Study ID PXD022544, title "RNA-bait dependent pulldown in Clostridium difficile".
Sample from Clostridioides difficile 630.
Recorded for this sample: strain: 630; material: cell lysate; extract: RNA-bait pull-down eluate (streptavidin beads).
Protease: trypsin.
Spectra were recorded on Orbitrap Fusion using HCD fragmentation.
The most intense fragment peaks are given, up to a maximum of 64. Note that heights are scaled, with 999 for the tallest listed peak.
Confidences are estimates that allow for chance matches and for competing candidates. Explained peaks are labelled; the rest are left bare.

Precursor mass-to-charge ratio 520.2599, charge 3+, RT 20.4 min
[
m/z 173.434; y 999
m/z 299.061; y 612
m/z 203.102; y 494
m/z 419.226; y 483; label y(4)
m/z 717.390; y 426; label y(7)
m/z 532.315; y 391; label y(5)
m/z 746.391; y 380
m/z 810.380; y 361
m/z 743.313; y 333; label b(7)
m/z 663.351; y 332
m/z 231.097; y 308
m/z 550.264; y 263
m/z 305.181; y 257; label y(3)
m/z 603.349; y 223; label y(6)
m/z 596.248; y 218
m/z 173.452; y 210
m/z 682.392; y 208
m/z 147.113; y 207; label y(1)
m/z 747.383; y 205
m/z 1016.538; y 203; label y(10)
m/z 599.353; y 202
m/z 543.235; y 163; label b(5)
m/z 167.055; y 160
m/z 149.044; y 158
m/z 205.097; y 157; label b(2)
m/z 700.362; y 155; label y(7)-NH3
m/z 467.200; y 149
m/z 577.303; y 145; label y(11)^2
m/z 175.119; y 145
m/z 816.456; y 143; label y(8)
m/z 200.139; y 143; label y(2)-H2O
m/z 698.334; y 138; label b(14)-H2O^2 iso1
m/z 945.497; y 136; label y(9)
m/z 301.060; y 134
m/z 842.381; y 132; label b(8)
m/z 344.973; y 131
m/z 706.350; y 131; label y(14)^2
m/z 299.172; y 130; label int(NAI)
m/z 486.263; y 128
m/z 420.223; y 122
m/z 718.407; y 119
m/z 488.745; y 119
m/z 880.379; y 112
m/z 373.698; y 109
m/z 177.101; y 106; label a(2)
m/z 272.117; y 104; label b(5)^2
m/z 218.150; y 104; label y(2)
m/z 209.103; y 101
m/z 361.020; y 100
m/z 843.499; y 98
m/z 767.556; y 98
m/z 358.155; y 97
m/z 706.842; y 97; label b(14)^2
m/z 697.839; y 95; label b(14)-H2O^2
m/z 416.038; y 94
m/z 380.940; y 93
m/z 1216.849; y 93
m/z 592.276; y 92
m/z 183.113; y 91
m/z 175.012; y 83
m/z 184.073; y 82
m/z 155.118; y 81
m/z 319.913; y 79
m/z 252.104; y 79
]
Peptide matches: {"FGSNHAEVNAINSAK": "99%"}
Mods: none
Theoretical neutral mass: 1557.7536 Da
Backbone bonds with an ion: 13 of 14
Taxon: Clostridioides difficile
Residues whose order the peaks leave open: S3-N4